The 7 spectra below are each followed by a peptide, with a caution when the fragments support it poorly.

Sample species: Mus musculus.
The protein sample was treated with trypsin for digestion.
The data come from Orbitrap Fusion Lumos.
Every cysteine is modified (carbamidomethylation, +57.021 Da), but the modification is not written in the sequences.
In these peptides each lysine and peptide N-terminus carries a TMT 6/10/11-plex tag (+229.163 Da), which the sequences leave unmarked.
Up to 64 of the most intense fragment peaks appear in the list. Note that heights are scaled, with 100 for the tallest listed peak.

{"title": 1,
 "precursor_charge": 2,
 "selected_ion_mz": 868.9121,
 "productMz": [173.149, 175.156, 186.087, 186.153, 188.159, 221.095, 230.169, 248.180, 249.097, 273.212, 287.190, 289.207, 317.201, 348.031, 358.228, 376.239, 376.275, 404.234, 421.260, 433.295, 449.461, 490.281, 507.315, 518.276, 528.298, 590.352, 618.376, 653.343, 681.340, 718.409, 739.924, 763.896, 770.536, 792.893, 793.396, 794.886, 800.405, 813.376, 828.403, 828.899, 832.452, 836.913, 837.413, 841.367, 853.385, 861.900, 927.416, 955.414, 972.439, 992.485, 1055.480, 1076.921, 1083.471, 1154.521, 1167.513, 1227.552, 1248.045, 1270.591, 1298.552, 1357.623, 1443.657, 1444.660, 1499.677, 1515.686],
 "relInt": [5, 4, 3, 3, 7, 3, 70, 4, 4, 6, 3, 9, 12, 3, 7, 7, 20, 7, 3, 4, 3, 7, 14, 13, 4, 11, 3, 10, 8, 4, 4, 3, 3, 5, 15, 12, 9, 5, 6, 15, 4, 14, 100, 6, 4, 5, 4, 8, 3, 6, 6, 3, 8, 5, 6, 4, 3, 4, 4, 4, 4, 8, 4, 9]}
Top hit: SSNYCNQM(+15.99)MK
Reliability: very strong, 99%
Calculated monoisotopic mass: 1735.8097 Da
Backbone bonds with an ion: 9 of 9
Neutral mass: 1735.810 Da
Termini: one end was not made by the enzyme
Ion assignments:
- intact tag, 230.169
- a1, 289.207
- b1, 317.201
- a2, 376.239
- y1, 376.275
- b2, 404.234
- a3, 490.281
- y2, 507.315
- b3, 518.276
- y3-CH4SO, 590.352
- a4, 653.343
- b4, 681.340
- y4-CH4SO, 718.409
- a5, 813.376
- y5-CH4SO, 832.452
- precursor-CH4SO²⁺, 836.913
- b5, 841.367
- a6, 927.416
- b6, 955.414
- y6-CH4SO, 992.485
- a7, 1055.480
- b7, 1083.471

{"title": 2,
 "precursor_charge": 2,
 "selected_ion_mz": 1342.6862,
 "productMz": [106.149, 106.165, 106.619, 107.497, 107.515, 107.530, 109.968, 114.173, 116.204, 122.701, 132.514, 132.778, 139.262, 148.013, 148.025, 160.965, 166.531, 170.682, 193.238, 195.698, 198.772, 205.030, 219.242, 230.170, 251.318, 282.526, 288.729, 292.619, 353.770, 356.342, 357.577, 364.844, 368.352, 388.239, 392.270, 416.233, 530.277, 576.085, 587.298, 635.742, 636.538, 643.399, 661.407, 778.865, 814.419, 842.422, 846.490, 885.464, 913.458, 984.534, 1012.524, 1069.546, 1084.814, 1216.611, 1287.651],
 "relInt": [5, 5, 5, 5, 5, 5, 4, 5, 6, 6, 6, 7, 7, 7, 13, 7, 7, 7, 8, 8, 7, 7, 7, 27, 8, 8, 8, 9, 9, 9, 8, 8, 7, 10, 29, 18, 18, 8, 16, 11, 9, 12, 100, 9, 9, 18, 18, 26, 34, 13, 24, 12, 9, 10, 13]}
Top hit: GENGPTGAVGFAGP(+15.99)QGPDGQP(+15.99)GVK
Reliability: very weak, 20%
Other contenders: GENGPTGAVGFAGPQGP(+15.99)DGQP(+15.99)GVK - very weak, 20%; something else - weak, 60%
Same sequence; the site is what is uncertain.
Neutral mass: 2683.358 Da
Ion assignments for the leading candidate:
- intact tag, 230.170
- a2, 388.239
- b2, 416.233
- b3, 530.277
- b4, 587.298
- a7, 814.419
- b7, 842.422
- a8, 885.464
- b8, 913.458
- a9, 984.534
- b9, 1012.524
- b10, 1069.546
- b11, 1216.611
- b12, 1287.651

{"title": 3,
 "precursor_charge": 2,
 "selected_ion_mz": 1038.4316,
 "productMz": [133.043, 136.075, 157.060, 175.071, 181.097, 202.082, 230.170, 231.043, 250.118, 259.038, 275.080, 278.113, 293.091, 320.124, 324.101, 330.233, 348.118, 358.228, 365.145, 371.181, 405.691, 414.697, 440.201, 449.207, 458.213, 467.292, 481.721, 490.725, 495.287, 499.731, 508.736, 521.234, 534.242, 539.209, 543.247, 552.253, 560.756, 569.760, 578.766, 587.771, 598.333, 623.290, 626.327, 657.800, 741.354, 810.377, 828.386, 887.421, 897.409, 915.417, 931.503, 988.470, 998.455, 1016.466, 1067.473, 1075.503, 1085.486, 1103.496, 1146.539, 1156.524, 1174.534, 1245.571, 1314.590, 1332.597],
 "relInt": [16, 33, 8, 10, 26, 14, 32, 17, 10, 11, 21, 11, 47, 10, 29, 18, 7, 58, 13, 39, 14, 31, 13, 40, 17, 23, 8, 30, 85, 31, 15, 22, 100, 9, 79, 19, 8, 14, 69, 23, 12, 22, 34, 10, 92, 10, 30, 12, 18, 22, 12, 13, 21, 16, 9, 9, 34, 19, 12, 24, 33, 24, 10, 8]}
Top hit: QHMDSSTSAASSSNYCN
Reliability: very strong, 99%
Calculated monoisotopic mass: 2074.8523 Da
Backbone bonds with an ion: 12 of 16
Neutral mass: 2074.849 Da
Termini: one end was not made by the enzyme
Ion assignments:
- imm. C(cam), 133.043
- imm. Y, 136.075
- SS-H2O internal, 157.060
- SS internal, 175.071
- SN internal, 202.082
- intact tag, 230.170
- NY-CO internal, 250.118
- y2-H2O, 275.080
- NY internal, 278.113
- y2, 293.091
- YC internal, 324.101
- a1, 330.233
- b1, 358.228
- SNY internal, 365.145
- a2, 467.292
- b2, 495.287
- b8-H2O²⁺, 543.247
- b8²⁺, 552.253
- b9-H2O²⁺, 578.766
- b9²⁺, 587.771
- a3, 598.333
- b10²⁺, 623.290
- b3, 626.327
- b11-H2O²⁺, 657.800
- b4, 741.354
- b5-H2O, 810.377
- b5, 828.386
- a6, 887.421
- b6-H2O, 897.409
- b6, 915.417
- a7, 988.470
- b7-H2O, 998.455
- b7, 1016.466
- a8, 1075.503
- b8-H2O, 1085.486
- b8, 1103.496
- a9, 1146.539
- b9-H2O, 1156.524
- b9, 1174.534
- b10, 1245.571
- b11-H2O, 1314.590
- b11, 1332.597

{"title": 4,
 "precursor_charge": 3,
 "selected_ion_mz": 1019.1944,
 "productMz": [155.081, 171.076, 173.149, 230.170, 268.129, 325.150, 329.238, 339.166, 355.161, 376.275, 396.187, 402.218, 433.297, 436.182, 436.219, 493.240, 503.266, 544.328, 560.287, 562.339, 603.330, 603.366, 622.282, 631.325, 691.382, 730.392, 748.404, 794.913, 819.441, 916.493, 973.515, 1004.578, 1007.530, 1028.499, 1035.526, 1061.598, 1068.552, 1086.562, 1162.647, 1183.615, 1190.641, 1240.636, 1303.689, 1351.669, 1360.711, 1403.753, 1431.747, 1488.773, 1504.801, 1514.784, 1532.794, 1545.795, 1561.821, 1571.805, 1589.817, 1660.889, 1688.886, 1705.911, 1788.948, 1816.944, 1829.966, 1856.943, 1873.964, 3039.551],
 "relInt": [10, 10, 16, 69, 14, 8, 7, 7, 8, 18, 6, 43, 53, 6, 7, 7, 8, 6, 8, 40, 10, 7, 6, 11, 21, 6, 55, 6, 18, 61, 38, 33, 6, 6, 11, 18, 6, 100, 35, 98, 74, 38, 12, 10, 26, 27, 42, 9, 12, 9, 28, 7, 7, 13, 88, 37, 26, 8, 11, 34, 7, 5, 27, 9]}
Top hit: GESGNKGEPGSVGAQGPPGPSGEEGK picked at isotope +2
Reliability: weak, 55%
Other contenders: GESGN(+0.98)KGEPGSVGAQGPPGPSGEEGK picked at isotope +1 - very weak, 30%; something else - very weak, 15%
The 1 Da shift has two readings: isotope or deamidation.
Neutral mass: 3054.561 Da (M+2 peak)
Ion assignments for the leading candidate:
- intact tag, 230.170
- PGPS internal, 339.166
- y1, 376.275
- PGPSG internal, 396.187
- y2, 433.297
- PPGPS internal, 436.219
- PPGPSG internal, 493.240
- b3, 503.266
- y3-H2O, 544.328
- b4, 560.287
- y3, 562.339
- y4, 691.382
- y5-H2O, 730.392
- y5, 748.404
- y9-H2O, 1068.552
- y9, 1086.562
- y10, 1183.615
- y11, 1240.636
- y12-NH3, 1351.669

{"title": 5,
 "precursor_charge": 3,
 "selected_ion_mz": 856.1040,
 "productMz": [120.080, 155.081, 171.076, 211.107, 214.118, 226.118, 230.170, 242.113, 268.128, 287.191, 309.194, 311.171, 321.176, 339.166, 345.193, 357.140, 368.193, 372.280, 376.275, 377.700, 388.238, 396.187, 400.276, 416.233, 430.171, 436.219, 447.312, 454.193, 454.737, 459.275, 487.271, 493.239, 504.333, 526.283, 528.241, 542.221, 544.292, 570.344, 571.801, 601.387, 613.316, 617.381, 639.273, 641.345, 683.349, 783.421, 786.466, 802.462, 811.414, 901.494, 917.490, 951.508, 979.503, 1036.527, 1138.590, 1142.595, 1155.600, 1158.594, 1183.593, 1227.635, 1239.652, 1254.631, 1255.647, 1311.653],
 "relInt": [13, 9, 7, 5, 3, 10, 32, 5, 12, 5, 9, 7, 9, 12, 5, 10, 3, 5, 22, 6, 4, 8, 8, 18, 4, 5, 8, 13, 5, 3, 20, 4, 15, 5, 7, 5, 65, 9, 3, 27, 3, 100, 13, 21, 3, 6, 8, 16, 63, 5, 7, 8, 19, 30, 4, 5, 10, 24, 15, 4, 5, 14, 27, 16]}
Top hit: GEAGPP(+15.99)GPAGFAGPP(+15.99)GADGQP(+15.99)GAK
Reliability: moderate, 65%
Other contenders: GEAGPP(+15.99)GPAGFAGP(+15.99)PGADGQP(+15.99)GAK - very weak, 10%; something else - very weak, 25%
Same sequence; the site is what is uncertain.
Neutral mass: 2565.290 Da
Ion assignments for the leading candidate:
- imm. F, 120.080
- GP internal, 155.081
- P(+15.99)G internal, 171.076
- PP(+15.99) internal, 211.107
- QP(+15.99)-CO internal, 214.118
- AGP internal, 226.118
- intact tag, 230.170
- QP(+15.99) internal, 242.113
- GPP(+15.99) internal, 268.128
- b1, 287.191
- y4²⁺, 309.194
- AGPP(+15.99) internal, 339.166
- P(+15.99)GAD internal, 357.140
- y1, 376.275
- a2, 388.238
- P(+15.99)GPAG internal, 396.187
- b2, 416.233
- PP(+15.99)GPA internal, 436.219
- y2, 447.312
- PP(+15.99)GAD internal, 454.193
- a3, 459.275
- b3, 487.271
- PP(+15.99)GPAG internal, 493.239
- y3, 504.333
- b4-H2O, 526.283
- P(+15.99)GADGQ internal, 542.221
- b4, 544.292
- y4, 617.381
- b5, 641.345
- y13-H2O²⁺, 683.349
- a7, 783.421
- y6, 802.462
- b7, 811.414
- y7, 917.490
- a9, 951.508
- b9, 979.503
- b10, 1036.527
- a11, 1155.600
- y10, 1158.594
- b11, 1183.593
- b12, 1254.631
- y11, 1255.647
- b13, 1311.653

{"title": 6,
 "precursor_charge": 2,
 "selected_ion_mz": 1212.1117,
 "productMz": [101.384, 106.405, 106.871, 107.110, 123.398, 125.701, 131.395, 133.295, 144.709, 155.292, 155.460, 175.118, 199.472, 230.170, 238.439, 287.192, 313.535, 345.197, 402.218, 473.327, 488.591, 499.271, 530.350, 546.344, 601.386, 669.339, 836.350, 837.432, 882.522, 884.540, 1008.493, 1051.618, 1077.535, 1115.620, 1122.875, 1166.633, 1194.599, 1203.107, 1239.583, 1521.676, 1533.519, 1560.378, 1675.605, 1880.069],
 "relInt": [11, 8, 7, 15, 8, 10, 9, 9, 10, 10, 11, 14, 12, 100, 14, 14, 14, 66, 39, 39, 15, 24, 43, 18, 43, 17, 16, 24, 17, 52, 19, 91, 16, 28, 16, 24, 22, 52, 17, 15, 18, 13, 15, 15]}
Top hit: no confident match
Neutral mass: 2422.209 Da

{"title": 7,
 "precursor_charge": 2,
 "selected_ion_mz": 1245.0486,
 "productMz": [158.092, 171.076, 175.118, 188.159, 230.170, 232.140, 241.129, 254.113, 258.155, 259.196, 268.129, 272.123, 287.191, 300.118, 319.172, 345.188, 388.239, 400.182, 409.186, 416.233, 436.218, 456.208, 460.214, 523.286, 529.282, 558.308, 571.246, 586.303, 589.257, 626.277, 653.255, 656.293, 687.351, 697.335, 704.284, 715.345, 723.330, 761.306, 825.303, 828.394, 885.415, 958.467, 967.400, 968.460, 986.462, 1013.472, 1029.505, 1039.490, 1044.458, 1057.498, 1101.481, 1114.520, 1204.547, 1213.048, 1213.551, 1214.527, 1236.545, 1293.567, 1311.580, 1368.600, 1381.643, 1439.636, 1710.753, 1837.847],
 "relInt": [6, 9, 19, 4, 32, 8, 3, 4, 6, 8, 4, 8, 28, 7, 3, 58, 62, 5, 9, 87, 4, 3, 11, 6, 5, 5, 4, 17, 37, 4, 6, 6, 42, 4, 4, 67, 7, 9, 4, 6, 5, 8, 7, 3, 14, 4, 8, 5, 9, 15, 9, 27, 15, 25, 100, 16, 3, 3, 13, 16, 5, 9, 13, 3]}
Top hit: GEP(+15.99)GEP(+15.99)GTAGPP(+15.99)GPSVGDEDSM(+15.99)R
Reliability: moderate, 70%
Other contenders: something else - very weak, 30%
Neutral mass: 2488.083 Da
Ion assignments:
- y1-NH3, 158.092
- P(+15.99)G internal, 171.076
- y1, 175.118
- intact tag, 230.170
- P(+15.99)GT-H2O internal, 254.113
- y2-CH4SO, 258.155
- a1, 259.196
- GPP(+15.99) internal, 268.129
- P(+15.99)GT internal, 272.123
- b1, 287.191
- EP(+15.99)G internal, 300.118
- y3-CH4SO, 345.188
- a2, 388.239
- P(+15.99)GTAG internal, 400.182
- y3, 409.186
- b2, 416.233
- PSVGD internal, 456.208
- y4-CH4SO, 460.214
- b3, 529.282
- a4, 558.308
- b4, 586.303
- y5-CH4SO, 589.257
- y5, 653.255
- a5, 687.351
- b5-H2O, 697.335
- y6-CH4SO, 704.284
- b5, 715.345
- y7-CH4SO, 761.306
- y7, 825.303
- b6, 828.394
- b7, 885.415
- a8, 958.467
- b8-H2O, 968.460
- b8, 986.462
- a9, 1029.505
- b9-H2O, 1039.490
- y10-CH4SO, 1044.458
- b9, 1057.498
- y11-CH4SO, 1101.481
- b10, 1114.520
- precursor-CH4SO²⁺, 1213.048
- y12-CH4SO, 1214.527
- precursor-NH3²⁺, 1236.545
- y13-CH4SO, 1311.580
- y14-CH4SO, 1368.600
- b13, 1381.643
- y15-CH4SO, 1439.636
- y18-CH4SO, 1710.753